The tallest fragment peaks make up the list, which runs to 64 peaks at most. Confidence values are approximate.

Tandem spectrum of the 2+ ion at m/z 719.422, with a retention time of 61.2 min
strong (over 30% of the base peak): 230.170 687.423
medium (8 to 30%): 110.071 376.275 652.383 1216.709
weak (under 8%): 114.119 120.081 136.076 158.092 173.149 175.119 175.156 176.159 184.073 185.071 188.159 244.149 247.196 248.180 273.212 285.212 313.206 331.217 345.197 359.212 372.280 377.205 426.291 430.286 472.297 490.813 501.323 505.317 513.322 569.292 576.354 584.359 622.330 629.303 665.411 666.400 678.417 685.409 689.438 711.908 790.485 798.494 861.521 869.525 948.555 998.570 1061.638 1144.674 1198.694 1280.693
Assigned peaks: 376.275 -> y1 +K(tmt), 505.317 -> y2 +E, 576.354 -> y3 +A, 689.438 -> y4 +L, 790.485 -> y5 +T, 861.521 -> y6 +A, 948.555 -> y7 +S, 1061.638 -> y8 +L, 377.205 -> b1 +(tmt)-M(ox), 426.291 -> b2-CH4SO, 513.322 -> b3-CH4SO, 584.359 -> b4-CH4SO, 685.409 -> b5-CH4SO, 798.494 -> b6-CH4SO, 869.525 -> b7-CH4SO, 998.570 -> b8-CH4SO, 687.423 -> prec-CH4SO^2, 230.170 -> tag ion
Possible peptides:
1. (tmt)-M(ox)LSATLAEK(tmt) (prob. 90%)
Intensity explained: 62%
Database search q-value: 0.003
Species: Plasmodium falciparum
Measured neutral mass: 1436.829 Da

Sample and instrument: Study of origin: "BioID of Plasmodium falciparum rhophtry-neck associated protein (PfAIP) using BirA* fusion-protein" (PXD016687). organism=Plasmodium falciparum. The sample: material: schizont-infected erythrocytes; genotype: PfAIP-2xFKBP-GFP with mCherry-FRB-BirA* ligase; extract: streptavidin enrichment of biotinylated proteins; method: TMT labelling, nanoLC-MS/MS Q Exactive Plus, positive DDA; mixed samples: rapalog-treated and untreated. Proteolytic enzyme: trypsin.